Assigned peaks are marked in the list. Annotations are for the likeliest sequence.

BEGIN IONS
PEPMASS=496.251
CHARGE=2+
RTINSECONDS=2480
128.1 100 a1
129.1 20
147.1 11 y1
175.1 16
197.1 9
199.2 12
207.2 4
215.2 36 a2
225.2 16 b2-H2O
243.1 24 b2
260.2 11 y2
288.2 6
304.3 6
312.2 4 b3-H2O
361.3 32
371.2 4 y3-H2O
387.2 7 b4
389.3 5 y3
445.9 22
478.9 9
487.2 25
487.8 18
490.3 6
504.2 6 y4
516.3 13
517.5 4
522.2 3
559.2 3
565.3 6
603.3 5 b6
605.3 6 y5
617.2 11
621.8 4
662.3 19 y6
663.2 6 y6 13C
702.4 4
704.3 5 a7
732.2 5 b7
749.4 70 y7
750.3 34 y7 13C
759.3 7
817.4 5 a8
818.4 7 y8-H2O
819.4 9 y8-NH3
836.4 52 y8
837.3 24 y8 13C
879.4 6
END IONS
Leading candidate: (+42.01)-LSSGTDELK - 85%
Chemical formula: C41H70N10O18 | Monoisotopic mass: 990.4870 Da | Cleavages seen: 8 of 8 | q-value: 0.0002 | Source protein: Apolipoprotein Bb, tandem duplicate 1 isoform X1 (apobb.1, A0A8M2B7H0) | Species: Danio rerio | Stretches of unproven order: none

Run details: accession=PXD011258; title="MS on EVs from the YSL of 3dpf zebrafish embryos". The analysed material came from Danio rerio. The study characterises extracellular vesicles (exosomes) in zebrafish using CD63-pHluorin as a marker. EVs from cultured zebrafish fibroblasts were profiled first. Then EVs from dissociated 3 dpf embryos expressing CD63-pHluorin in the yolk syncytial layer were enriched by GFP-trap and compared with a background pull-down from non-expressing control embryos. Embryos dissociated with collagenase I; exosomes isolated from supernatant by ultracentrifugation; GFP-trap enrichment; nanoLC C18 100 min gradient on Orbitrap Fusion, HCD with ion trap MS2. Sample conditions: material: extracellular vesicles. The enzyme used for digestion was trypsin. Which instrument and fragmentation? LTQ Orbitrap and HCD. Fragments were measured at unit resolution, so match them within 0.5 m/z.